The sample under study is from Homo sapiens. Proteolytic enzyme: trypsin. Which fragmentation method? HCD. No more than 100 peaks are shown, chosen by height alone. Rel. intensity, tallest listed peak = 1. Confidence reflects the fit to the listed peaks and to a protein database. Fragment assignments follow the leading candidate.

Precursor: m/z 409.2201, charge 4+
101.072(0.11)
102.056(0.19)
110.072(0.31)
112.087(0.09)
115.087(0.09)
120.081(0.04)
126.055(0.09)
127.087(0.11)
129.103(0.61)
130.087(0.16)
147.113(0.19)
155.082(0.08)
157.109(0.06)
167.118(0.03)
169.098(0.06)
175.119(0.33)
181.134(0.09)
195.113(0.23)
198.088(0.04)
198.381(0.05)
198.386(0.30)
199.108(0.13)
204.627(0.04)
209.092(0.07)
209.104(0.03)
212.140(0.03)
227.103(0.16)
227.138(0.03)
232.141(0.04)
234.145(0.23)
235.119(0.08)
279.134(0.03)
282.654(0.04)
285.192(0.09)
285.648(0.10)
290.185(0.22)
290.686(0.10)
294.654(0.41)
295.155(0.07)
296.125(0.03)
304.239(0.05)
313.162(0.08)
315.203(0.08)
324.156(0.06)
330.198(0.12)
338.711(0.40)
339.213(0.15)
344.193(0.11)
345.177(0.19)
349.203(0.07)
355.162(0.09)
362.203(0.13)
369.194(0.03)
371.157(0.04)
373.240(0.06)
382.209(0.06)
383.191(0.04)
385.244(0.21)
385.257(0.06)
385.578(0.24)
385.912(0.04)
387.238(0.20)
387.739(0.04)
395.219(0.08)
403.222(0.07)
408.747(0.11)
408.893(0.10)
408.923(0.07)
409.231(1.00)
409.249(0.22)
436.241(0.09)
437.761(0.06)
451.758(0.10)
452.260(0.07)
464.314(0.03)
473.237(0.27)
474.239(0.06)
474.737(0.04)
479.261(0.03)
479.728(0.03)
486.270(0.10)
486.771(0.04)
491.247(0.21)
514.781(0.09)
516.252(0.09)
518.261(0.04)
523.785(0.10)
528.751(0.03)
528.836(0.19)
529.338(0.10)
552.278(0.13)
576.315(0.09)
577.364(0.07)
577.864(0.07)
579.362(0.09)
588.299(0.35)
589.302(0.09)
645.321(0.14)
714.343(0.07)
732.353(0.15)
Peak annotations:
- 147.113: y1
- 234.145: y2
- 362.203: y3
- 491.247: y4
- 588.299: y5
- 294.654: y5++
- 645.321: y6
- 732.353: y7
- 479.728: y9++
- 129.103: b2++
- 385.257: b3
- 579.362: b5
- 290.185: b5++
- 338.711: b6++
- 387.238: b7++
- 451.758: b8++
- 523.785: b10++
- 130.087: y1-NH3
- 344.193: y3-H2O
- 345.177: y3-NH3
- 473.237: y4-H2O
- 285.648: y5-H2O++
- 714.343: y7-H2O
- 330.198: b6-NH3++
- 486.270: b9-H2O++
- 514.781: b10-H2O++
- 127.087: internal GP-CO
- 155.082: internal GP
- 167.118: internal PP-CO
- 195.113: internal PP
- 199.108: internal PE-CO
- 209.092: internal PE-H2O
- 227.103: internal PE
- 324.156: internal PPE
- 355.162: internal PEQ
- 371.157: internal PESG
- 518.261: internal PPPPE
- 101.072: Imm-Q
- 102.056: Imm-E
- 290.686: b5++ isotope
- 295.155: y5++ isotope
- 339.213: b6++ isotope
- 387.739: b7++ isotope
- 452.260: b8++ isotope
- 474.239: y4-H2O isotope
- 486.771: b9-H2O++ isotope
- 589.302: y5 isotope
Rank 1: KKQPPPPESGPEQSK, secure
Chemical formula: C71H116N20O24
Calculated monoisotopic mass: 1632.8471 Da
Matched intensity: 55%
Species: Homo sapiens
Neutral mass: 1632.851 Da